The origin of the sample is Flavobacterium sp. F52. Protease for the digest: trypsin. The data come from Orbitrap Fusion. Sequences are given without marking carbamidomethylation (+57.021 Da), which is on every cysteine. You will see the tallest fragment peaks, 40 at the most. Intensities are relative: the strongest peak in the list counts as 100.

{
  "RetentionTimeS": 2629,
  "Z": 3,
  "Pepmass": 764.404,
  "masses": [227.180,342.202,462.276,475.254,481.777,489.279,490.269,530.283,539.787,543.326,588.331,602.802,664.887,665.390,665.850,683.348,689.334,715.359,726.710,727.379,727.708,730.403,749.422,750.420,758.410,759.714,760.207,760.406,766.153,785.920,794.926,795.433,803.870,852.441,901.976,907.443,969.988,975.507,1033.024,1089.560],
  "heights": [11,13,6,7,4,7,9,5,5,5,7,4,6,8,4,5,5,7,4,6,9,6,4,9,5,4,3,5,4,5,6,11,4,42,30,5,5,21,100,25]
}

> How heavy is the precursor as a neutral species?
Neutral mass = 3 × (m/z − 1.00728) = 2290.190 Da.

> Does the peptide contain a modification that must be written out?
None to report.

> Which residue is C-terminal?
K = lysine.

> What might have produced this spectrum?
ILDFVDEMRPNVIFLENVK [0.99]

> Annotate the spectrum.
| m/z | ion |
|---|---|
| 342.202 | b(3) |
| 475.254 | int. LDFV |
| 588.331 | b(5) |
| 664.887 | y(11)²⁺ |
| 665.390 | y(11)²⁺ 13C |
| 715.359 | b(12)²⁺ |
| 726.710 | y(18)³⁺ |
| 730.403 | y(12)²⁺ |
| 749.422 | y(6) |
| 758.410 | precursor-H2O³⁺ |
| 785.920 | y(13)-H2O²⁺ |
| 794.926 | y(13)²⁺ |
| 852.441 | y(14)²⁺ |
| 901.976 | b(15)²⁺ |
| 975.507 | y(16)²⁺ |
| 1033.024 | y(17)²⁺ |
| 1089.560 | y(18)²⁺ |